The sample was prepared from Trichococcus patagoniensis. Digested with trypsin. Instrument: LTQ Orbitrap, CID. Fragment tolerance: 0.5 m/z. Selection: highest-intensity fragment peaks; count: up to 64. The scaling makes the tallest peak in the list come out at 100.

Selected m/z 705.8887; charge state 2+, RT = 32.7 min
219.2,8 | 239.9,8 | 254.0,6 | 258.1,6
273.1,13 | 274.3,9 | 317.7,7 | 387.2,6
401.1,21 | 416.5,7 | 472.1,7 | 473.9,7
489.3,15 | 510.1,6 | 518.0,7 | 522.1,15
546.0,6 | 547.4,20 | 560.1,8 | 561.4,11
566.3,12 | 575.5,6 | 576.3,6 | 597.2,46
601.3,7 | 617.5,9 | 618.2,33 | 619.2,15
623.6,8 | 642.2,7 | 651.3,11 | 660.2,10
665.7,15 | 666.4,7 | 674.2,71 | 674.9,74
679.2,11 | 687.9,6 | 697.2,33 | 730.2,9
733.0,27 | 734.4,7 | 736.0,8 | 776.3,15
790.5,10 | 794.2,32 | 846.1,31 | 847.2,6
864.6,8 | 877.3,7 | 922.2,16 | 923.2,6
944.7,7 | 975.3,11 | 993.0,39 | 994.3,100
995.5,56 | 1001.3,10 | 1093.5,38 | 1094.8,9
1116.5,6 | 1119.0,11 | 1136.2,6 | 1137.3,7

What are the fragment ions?
219.2 → b2
258.1 → y2-NH3
472.1 → y4-NH3
473.9 → b5
489.3 → y4
547.4 → y10 2+
597.2 → y11 2+
674.9 → y6
736.0 → b7
790.5 → y7
922.2 → b9
923.2 → b9 isotope
994.3 → y9
1093.5 → y10
1136.2 → b11

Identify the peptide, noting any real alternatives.
FAVVGFDADTIKK (confidence 99%)

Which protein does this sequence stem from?
TatD DNase family protein (C8U37_10361, A0A2T5IPC3), residues 36 to 48.

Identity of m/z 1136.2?
Ion b11 is the peak at m/z 1136.2: the first 11 residues (FAVVGFDADTI), charge 1+.